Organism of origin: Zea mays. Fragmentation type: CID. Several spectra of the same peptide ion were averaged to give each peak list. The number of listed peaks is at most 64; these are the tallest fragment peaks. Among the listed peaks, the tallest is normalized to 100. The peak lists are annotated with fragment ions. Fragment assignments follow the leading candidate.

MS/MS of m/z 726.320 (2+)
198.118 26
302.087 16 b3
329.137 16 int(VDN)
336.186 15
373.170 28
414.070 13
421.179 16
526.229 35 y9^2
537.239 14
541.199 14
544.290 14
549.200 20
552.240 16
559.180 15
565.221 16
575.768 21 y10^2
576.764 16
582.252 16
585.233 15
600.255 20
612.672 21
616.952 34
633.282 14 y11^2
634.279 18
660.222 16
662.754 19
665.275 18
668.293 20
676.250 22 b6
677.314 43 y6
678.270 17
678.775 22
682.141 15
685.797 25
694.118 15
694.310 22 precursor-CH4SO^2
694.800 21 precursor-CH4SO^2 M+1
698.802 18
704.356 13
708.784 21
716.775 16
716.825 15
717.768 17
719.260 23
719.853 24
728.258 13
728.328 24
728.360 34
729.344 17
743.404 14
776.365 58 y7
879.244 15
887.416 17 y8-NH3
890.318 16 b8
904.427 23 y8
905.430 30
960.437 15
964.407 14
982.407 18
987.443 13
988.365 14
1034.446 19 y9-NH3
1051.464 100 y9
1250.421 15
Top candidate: DADVM[Oxidation]QVDNATEK [confident, 99%]
Chemical formula: C57H94N16O26S | Backbone bonds with an ion: 7 of 12